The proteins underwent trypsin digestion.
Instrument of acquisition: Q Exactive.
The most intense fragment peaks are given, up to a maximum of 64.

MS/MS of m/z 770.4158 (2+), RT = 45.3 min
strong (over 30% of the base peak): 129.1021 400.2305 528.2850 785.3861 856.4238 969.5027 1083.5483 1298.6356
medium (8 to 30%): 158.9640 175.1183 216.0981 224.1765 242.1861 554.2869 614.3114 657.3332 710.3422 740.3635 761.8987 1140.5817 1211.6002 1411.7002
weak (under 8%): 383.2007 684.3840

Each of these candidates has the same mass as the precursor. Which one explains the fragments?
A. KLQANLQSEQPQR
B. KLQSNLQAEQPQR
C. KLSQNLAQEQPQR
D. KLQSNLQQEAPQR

Final answer: C, KLSQNLAQEQPQR. Looking at matched b and y ions, we get 7 for A, 10 for B, 12 for C and 8 for D.

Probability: 99%
Ion assignments:
1298.6356 y(11)
856.4238 y(7)
400.2305 y(3)
1083.5483 y(9)
528.2850 y(4)
969.5027 y(8)
785.3861 y(6)
761.8987 precursor-NH3²⁺
1411.7002 y(12)
657.3332 y(5)
242.1861 b(2)
175.1183 y(1)
1211.6002 y(10)
554.2869 b(5)-NH3
224.1765 b(2)-H2O
1140.5817 b(10)
216.0981 int(SQ)
383.2007 y(3)-NH3